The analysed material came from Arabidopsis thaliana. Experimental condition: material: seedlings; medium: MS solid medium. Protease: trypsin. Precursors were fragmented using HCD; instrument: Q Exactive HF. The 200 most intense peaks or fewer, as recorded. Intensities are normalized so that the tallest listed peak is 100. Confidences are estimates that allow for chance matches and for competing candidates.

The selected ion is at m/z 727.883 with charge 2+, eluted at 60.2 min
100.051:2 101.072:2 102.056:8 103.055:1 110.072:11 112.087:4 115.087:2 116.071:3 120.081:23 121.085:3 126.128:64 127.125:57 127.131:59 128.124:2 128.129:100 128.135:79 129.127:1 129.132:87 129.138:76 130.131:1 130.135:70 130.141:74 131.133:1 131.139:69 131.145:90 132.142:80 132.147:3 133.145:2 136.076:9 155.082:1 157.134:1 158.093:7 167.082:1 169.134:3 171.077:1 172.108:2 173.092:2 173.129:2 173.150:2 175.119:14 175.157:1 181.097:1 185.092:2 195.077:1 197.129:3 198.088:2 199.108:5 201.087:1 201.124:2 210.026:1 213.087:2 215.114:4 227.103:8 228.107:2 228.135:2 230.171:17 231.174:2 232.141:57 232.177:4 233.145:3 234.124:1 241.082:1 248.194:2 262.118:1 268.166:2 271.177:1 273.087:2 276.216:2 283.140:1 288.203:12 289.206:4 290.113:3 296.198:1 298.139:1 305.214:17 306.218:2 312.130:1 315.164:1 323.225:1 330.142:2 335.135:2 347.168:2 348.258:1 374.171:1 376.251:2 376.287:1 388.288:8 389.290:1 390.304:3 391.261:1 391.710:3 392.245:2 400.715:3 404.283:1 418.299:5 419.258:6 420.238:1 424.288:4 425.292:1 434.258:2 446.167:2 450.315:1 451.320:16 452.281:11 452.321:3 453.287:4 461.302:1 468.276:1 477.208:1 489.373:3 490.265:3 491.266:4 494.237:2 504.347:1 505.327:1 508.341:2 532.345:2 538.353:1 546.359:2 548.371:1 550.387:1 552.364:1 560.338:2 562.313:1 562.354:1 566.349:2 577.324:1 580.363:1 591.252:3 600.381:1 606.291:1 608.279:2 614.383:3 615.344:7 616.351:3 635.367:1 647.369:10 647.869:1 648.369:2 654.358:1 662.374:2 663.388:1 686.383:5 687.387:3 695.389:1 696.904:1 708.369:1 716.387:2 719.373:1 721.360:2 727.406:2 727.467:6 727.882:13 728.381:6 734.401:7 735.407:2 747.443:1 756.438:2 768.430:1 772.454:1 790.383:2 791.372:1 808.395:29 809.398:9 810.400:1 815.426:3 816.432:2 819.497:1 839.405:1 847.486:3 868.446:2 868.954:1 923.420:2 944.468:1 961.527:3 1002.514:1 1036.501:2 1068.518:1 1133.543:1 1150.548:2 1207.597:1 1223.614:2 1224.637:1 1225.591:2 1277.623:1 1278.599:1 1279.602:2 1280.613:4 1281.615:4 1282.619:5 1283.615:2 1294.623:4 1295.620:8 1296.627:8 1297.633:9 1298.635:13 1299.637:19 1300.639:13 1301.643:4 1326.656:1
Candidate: [TMTpro]-NLDSLNFDGR
Match probability: 99%
Modified residues: a TMTpro tag on the N-terminus; Bond coverage: 9 of 9; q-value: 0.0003; Order taken from the database: none
Fragment ions: 175.12: y1, 232.14: y2, 347.17: y3, 494.24: y4, 608.28: y5, 721.36: y6, 808.40: y7, 923.42: y8, 1036.50: y9, 419.26: b1, 532.35: b2, 647.37: b3, 734.40: b4, 847.49: b5, 961.53: b6, 1223.61: b8, 158.09: y1-NH3, 215.11: y2-NH3, 330.14: y3-NH3, 477.21: y4-NH3, 591.25: y5-NH3, 790.38: y7-H2O, 791.37: y7-NH3, 716.39: b4-H2O, 391.26: a1, 504.35: a2, 719.37: parent-NH3^2, 727.88: parent^2, 315.16: internal-SLN, 112.09: imm R-NH3, 120.08: imm F, 305.21: tag ion, 126.13: reporter ion, 127.13: reporter ion, 127.13: reporter ion, 128.12: reporter ion, 128.13: reporter ion, 128.14: reporter ion, 129.13: reporter ion, 129.13: reporter ion, 129.14: reporter ion, 130.13: reporter ion, 130.14: reporter ion, 130.14: reporter ion, 131.13: reporter ion, 131.14: reporter ion, 131.15: reporter ion, 132.14: reporter ion, 132.15: reporter ion, 133.15: reporter ion, 121.09: imm F+i, 233.15: y2+i, 306.22: tag ion+i, 648.37: b3+i, 728.38: parent^2+i, 735.41: b4+i, 809.40: y7+i, 810.40: y7+2i